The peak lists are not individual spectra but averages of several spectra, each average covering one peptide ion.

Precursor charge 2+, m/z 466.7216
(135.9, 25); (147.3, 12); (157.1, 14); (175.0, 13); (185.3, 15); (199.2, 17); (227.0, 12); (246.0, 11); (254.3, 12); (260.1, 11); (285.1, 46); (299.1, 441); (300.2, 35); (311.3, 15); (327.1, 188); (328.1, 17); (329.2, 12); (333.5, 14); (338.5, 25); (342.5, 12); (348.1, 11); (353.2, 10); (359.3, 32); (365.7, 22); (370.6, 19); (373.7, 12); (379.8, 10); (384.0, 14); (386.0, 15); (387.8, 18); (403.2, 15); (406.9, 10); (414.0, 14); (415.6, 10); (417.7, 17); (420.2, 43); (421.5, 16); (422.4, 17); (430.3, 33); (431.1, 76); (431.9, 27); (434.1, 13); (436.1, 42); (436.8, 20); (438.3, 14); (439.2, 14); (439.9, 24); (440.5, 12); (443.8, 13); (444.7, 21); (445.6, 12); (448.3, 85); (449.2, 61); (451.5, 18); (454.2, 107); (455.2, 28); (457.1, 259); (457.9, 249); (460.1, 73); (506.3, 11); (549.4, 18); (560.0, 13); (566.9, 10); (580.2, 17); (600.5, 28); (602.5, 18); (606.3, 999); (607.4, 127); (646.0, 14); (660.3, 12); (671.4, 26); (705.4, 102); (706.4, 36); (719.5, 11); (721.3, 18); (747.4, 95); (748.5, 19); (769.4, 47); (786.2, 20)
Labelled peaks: 606.3 (y6), 299.1 (a2), 327.1 (b2), 607.4 (y6 M+1), 769.4 (y7), 420.2 (y4), 786.2 (b7)
Match: YYGESSVK
Conf.: very high
Other contenders: -
Elemental formula: C42H61N9O15
Intensity explained: 46%
Bond coverage: 4 of 7
Source protein: Oxysterol-binding protein homolog C2F12.05c (SPBC2F12.05c, O14340)
Residues: 1056-1063
Order not fixed by the main ion series: G3-E4, S5-V7

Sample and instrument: Organism of origin: Schizosaccharomyces pombe. MS/MS fragmentation: CID. Fragment masses are of low resolution, good to about 0.5 m/z.